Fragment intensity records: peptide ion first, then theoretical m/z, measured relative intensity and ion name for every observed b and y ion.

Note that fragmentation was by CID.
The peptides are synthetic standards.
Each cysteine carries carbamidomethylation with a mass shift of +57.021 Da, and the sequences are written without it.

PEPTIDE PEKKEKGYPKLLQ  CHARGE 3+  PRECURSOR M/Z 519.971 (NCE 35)
706.419|999 (b12++)
480.761|350 (b8++)
666.406|290 (y11++)
598.392|270 (y5)
649.877|190 (b11++)
730.927|190 (y12++)
370.719|180 (b6++)
593.335|170 (b10++)
602.358|110 (y10++)
818.477|110 (y7)
227.103|90 (b2)
299.700|70 (y5++)
399.229|60 (b7++)
501.340|50 (y4)
473.790|40 (y8++)
483.293|40 (b4)
260.160|30 (y2)
355.198|30 (b3)
529.287|30 (b9++)
538.311|30 (y9++)
612.335|30 (b5)
761.456|30 (y6)
960.515|30 (b8)
381.231|20 (y6++)
740.430|20 (b6)
1057.568|20 (b9)
147.076|10 (y1)

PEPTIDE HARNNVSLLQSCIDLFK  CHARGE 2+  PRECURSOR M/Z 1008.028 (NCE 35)
934.975|999 (b16++)
804.899|847 (b14++)
861.441|673 (b15++)
1608.791|478 (b14)
1133.617|380 (b10)
892.475|358 (b8)
882.439|315 (y7)
692.359|271 (b6)
939.499|261 (y16++)
795.407|250 (y6)
1323.698|250 (y11)
407.265|206 (y3)
903.980|195 (y15++)
1493.764|141 (b13)
522.292|130 (y4)
1123.582|130 (y9)
690.844|119 (b12++)
747.386|109 (b13++)
779.391|98 (b7)
1220.649|98 (b11)
567.312|87 (b10++)
593.290|76 (b5)
1236.666|76 (y10)
505.752|65 (y8++)
635.376|65 (y5)
1721.875|65 (b15)
825.930|54 (y14++)
1422.766|54 (y12)
1536.809|54 (y13)
294.181|43 (y2)
446.741|43 (b8++)
1650.852|43 (y14)
365.204|33 (b3)
503.283|33 (b9++)
768.908|33 (y13++)
479.247|22 (b4)
610.828|22 (b11++)
618.836|22 (y10++)
662.352|22 (y11++)
1380.680|22 (b12)
1868.944|11 (b16)

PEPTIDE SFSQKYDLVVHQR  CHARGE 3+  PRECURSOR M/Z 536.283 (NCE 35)
686.870|999 (y11++)
440.236|480 (y3)
376.232|270 (y6++)
856.384|200 (b7)
969.468|200 (b8)
270.156|140 (y4++)
303.178|130 (y2)
638.373|130 (y5)
515.277|110 (y8++)
1068.536|110 (b9)
220.622|90 (y3++)
235.108|90 (b2)
643.354|90 (y10++)
319.690|80 (y5++)
652.835|80 (b11++)
579.325|70 (y9++)
175.119|40 (y1)
485.237|40 (b8++)
539.305|40 (y4)
433.746|30 (y7++)
751.457|30 (y6)
760.404|30 (y12++)
1029.548|30 (y8)
1167.604|30 (b10)
322.140|20 (b3)
450.198|20 (b4)
578.293|20 (b5)
584.306|20 (b10++)
866.484|20 (y7)
428.695|10 (b7++)
741.357|10 (b6)

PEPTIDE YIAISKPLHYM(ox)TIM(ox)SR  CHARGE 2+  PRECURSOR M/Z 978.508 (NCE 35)
1280.613|999 (y10)
933.417|261 (y7)
1023.599|217 (b9)
348.192|174 (b3)
676.403|174 (b6)
840.434|130 (y14++)
1070.476|130 (y8)
1495.740|130 (y12)
548.308|87 (b5)
623.318|87 (y5)
748.373|87 (y12++)
773.456|87 (b7)
804.915|87 (y13++)
847.936|87 (b14++)
886.540|87 (b8)
461.276|43 (b4)
770.354|43 (y6)
1186.662|43 (b10)
1333.697|43 (b11)
1408.708|43 (y11)

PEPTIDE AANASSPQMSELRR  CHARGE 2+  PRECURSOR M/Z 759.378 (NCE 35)
508.769|999 (y8++)
1343.637|999 (b13)
631.320|874 (y11++)
444.304|718 (y3)
1016.531|593 (y8)
552.285|562 (y9++)
727.337|531 (b8)
688.341|500 (y12++)
595.801|406 (y10++)
257.124|343 (b3)
723.860|312 (y13++)
328.162|281 (b4)
660.379|250 (y5)
573.347|219 (y4)
858.377|219 (b9)
791.419|187 (y6)
1103.563|187 (y9)
502.226|125 (b6)
599.278|125 (b7)
672.322|125 (b13++)
1074.452|125 (b11)
415.194|94 (b5)
1190.595|94 (y10)
331.220|62 (y2)
460.243|62 (y7++)
919.478|62 (y7)
945.409|62 (b10)

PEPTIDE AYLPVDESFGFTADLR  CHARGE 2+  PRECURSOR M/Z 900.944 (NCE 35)
727.352|999 (y13++)
783.894|270 (y14++)
1453.696|210 (y13)
779.405|140 (y7)
1013.505|80 (y9)
575.315|60 (y5)
926.473|60 (y8)
1257.575|60 (y11)
288.203|40 (y2)
722.383|40 (y6)
788.383|40 (b7)
1022.483|40 (b9)
1142.548|40 (y10)
1226.573|40 (b11)
875.415|30 (b8)
1079.504|30 (b10)
1327.620|30 (b12)
1513.685|30 (b14)
348.192|20 (b3)
403.230|20 (y3)
474.267|20 (y4)
544.313|20 (b5)
1398.658|20 (b13)
659.340|10 (b6)
1626.769|10 (b15)